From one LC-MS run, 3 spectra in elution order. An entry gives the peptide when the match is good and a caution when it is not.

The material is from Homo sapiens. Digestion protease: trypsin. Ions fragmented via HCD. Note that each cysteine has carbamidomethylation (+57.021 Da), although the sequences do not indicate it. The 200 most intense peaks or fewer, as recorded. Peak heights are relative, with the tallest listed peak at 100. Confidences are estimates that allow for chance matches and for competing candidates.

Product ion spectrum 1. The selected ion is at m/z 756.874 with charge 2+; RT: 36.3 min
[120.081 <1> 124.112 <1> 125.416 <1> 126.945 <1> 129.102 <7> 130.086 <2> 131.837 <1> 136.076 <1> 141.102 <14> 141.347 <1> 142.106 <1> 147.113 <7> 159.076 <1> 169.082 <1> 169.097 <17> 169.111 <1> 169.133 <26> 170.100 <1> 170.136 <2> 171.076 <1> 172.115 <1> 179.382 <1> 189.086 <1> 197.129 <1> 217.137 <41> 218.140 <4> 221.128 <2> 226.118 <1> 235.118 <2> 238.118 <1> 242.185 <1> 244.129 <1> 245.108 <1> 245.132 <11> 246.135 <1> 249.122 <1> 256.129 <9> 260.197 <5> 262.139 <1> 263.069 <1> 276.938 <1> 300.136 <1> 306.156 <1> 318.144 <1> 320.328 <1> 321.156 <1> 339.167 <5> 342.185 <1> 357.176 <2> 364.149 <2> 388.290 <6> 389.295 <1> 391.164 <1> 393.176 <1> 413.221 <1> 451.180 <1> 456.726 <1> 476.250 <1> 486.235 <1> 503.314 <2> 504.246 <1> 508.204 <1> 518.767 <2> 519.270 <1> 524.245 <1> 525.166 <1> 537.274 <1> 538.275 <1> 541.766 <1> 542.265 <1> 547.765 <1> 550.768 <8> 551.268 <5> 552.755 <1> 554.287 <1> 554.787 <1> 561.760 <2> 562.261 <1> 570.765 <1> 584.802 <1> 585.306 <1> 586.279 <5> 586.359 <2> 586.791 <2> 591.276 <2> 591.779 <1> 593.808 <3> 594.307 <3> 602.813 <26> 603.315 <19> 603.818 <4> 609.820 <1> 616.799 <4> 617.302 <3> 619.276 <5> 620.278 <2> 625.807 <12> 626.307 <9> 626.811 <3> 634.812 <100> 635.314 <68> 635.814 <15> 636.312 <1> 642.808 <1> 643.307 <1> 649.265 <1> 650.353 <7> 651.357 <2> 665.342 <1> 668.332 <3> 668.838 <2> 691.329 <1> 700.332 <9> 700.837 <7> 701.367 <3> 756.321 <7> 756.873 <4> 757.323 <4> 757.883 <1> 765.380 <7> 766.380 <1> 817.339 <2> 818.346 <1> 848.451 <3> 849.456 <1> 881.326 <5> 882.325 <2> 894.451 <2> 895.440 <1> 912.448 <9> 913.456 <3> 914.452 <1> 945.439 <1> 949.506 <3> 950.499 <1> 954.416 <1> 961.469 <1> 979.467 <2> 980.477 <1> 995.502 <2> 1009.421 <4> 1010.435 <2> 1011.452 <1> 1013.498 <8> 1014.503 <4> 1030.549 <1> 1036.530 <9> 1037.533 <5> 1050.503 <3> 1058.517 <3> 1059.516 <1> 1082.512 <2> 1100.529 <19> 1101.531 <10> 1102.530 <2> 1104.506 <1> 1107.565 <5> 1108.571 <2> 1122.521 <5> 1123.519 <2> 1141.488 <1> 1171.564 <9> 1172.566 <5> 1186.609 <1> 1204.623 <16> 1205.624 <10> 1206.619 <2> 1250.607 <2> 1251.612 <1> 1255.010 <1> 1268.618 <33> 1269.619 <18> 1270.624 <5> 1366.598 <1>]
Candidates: {"IMPASTFDM(+15.99)DKLK": "99%"}
Order not shown by the fragments: none
Assigned peaks:
y1	147.113
y2	260.197
y3	388.290
y4	503.314
y5	650.353
y6	765.380
y7	912.448
y7++	456.726
y8	1013.498
y9	1100.529
y9++	550.768
y10	1171.564
y11	1268.618
y11++	634.812
y12++	700.332
b2	245.132
b3	342.185
b4	413.221
y1-H2O	129.102
y1-NH3	130.086
y2-H2O	242.185
y5-CH4SO	586.359
y7-CH4SO	848.451
y9-CH4SO	1036.530
y9-H2O	1082.512
y9-CH4SO++	518.767
y9-H2O++	541.766
y10-CH4SO	1107.565
y11-CH4SO	1204.623
y11-H2O	1250.607
y11-CH4SO++	602.813
y11-H2O++	625.807
y12-CH4SO++	668.332
y12-H2O++	691.329
a2	217.137
precursor++	756.873
internal PA-CO	141.102
internal AS	159.076
internal PA	169.097
internal ST-H2O	171.076
internal ST	189.086
internal TF-CO	221.128
internal PAS-H2O	238.118
internal DK	244.129
internal TF	249.122
internal PAS	256.129
internal DM(+15.99)	263.069
internal MPA	300.136
internal PAST	357.176
internal TFD	364.149
internal M(+15.99)DK	391.164
internal STFD	451.180
internal M(+15.99)DKL	504.246
internal FDM(+15.99)D	525.166
immonium F	120.081
internal PA-CO isotope	142.106
internal PA isotope	170.100
a2 isotope	218.140
b2 isotope	246.135
y3 isotope	389.295
y9-CH4SO++ isotope	519.270
y9-H2O++ isotope	542.265
y9++ isotope	551.268
y11-CH4SO++ isotope	603.315
y11-CH4SO++ 2nd isotope	603.818
y11-H2O++ isotope	626.307
y11-H2O++ 2nd isotope	626.811
y11++ isotope	635.314
y11++ 2nd isotope	635.814
y11++ 3rd isotope	636.312
y5 isotope	651.357
y12-CH4SO++ isotope	668.838
y12++ isotope	700.837
y6 isotope	766.380
y7-CH4SO isotope	849.456
y7 isotope	913.456
y7 2nd isotope	914.452
y8 isotope	1014.503
y9-CH4SO isotope	1037.533
y9 isotope	1101.531
y9 2nd isotope	1102.530
y10-CH4SO isotope	1108.571
y10 isotope	1172.566
y11-CH4SO isotope	1205.624
y11-CH4SO 2nd isotope	1206.619
y11-H2O isotope	1251.612
y11 isotope	1269.619
y11 2nd isotope	1270.624

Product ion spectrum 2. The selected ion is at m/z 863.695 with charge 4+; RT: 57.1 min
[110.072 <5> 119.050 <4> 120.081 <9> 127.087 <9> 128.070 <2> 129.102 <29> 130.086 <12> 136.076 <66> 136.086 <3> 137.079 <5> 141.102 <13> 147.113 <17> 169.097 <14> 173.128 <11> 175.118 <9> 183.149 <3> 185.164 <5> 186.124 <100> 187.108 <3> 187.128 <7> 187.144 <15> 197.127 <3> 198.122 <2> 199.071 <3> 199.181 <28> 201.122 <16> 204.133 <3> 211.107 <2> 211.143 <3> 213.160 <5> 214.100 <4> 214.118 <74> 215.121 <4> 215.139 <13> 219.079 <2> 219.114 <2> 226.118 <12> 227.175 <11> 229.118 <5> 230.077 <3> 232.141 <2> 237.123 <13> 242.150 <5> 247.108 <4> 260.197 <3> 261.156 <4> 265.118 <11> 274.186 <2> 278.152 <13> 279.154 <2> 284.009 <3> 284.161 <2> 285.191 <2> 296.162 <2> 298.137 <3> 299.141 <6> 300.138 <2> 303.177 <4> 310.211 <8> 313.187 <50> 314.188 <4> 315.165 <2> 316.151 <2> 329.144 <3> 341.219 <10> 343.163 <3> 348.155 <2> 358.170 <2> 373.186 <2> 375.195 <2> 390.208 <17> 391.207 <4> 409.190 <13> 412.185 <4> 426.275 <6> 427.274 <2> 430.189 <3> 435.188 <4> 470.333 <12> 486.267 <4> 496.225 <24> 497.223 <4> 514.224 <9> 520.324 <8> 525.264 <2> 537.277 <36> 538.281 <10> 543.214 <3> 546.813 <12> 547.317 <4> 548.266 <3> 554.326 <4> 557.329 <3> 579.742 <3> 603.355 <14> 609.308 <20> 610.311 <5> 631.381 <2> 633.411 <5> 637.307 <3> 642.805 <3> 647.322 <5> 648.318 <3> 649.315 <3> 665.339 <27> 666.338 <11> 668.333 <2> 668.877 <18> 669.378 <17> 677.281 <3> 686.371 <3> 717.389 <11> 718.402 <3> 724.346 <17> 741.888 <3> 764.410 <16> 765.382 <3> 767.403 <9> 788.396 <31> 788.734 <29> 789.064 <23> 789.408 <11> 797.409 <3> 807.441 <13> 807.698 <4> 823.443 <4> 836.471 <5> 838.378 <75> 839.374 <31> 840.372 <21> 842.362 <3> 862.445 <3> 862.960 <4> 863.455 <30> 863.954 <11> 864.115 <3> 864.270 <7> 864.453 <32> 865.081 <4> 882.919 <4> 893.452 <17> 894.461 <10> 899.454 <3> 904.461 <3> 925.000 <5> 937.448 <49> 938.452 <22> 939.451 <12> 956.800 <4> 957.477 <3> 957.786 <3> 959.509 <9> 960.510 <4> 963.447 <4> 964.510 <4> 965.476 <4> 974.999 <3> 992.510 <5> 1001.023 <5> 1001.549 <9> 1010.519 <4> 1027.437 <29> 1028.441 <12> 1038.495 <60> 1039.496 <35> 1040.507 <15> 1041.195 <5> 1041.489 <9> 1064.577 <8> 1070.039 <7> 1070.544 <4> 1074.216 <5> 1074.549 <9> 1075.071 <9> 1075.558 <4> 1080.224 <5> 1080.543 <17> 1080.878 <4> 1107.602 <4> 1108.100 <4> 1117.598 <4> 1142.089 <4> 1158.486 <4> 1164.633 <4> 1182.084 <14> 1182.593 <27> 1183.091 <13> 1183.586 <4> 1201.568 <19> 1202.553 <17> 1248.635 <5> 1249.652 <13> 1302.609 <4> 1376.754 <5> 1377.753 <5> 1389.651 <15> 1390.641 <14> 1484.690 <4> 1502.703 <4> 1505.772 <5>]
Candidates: {"NVVLQYGFKVEVEKESVLSTYTVNDLSMMK isolated at M+1": "90%"}
Order not shown by the fragments: N1-V2, G7-V12, K14-V17
Assigned peaks:
y1	147.113
y2	278.152
y3	409.190
y4	496.225
y5	609.308
y6	724.346
y7	838.378
y8	937.448
y9	1038.495
y10	1201.568
y11	1302.609
y12	1389.651
y13	1502.703
b2	214.118
b3	313.187
b4	426.275
b5	554.326
b6	717.389
b12	1376.754
b13	1505.772
b19++	1075.071
y1-H2O	129.102
y1-NH3	130.086
y11-H2O++	642.805
y13-H2O	1484.690
b3-NH3	296.162
b8-NH3	904.461
b22-H2O++	1248.635
a2	186.124
a3	285.191
internal SV-H2O	169.097
internal LS-CO	173.128
internal VL-CO	185.164
internal SV	187.108
internal LS	201.122
internal VE-H2O	211.107
internal VL	213.160
internal SM	219.079
internal VE	229.118
internal ND	230.077
internal TY-CO	237.123
internal LQ	242.150
internal TY-H2O	247.108
internal TY	265.118
internal ESV-H2O	298.137
internal TVN	315.165
internal ESV	316.151
internal VND	329.144
internal VLQ	341.219
internal NDL	343.163
internal TVND	430.189
immonium F	120.081
immonium Y	136.076
immonium Y isotope	137.079
a2 isotope	187.128
b2 isotope	215.121
y2 isotope	279.154
b3 isotope	314.188
y5 isotope	610.311
y7 isotope	839.374
y7 2nd isotope	840.372
y8 isotope	938.452
y8 2nd isotope	939.451
y9 isotope	1039.496
y9 2nd isotope	1040.507
b12 isotope	1377.753

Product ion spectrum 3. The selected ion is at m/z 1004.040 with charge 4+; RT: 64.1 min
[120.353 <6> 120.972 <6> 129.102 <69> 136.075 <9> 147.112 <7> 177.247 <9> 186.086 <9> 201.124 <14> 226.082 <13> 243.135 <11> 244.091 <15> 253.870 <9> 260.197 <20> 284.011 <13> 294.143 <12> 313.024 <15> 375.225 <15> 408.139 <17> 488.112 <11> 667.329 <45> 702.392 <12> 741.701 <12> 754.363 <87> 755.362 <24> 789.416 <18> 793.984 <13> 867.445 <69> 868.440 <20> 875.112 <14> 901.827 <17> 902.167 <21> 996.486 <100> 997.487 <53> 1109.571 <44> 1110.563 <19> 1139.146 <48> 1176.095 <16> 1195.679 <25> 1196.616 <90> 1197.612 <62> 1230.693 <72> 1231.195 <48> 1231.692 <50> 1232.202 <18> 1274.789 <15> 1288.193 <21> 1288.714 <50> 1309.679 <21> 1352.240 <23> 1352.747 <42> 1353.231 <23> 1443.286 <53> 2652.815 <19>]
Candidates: {"ILKPGGIWIN(+0.98)LGPLLYHFENLANELSIELSYEDIK": "60%", "ILKPGGIWINLGPLLYHFENLANELSIELSYEDIK isolated at M+1": "20%", "ILKPGGIWINLGPLLYHFEN(+0.98)LANELSIELSYEDIK": "5%"}
Assigned peaks (first sequence):
y1	147.112
y2	260.197
y3	375.225
y5	667.329
y6	754.363
y7	867.445
y8	996.486
y9	1109.571
y10	1196.616
y11	1309.679
b15++	793.984
b20++	1139.146
b21++	1195.679
b23++	1288.193
b24++	1352.747
y1-H2O	129.102
internal AN	186.086
internal LS	201.124
internal EN-H2O	226.082
internal EL	243.135
internal EN	244.091
internal YED	408.139
immonium Y	136.075
y6 isotope	755.362
y8 isotope	997.487
y10 isotope	1197.612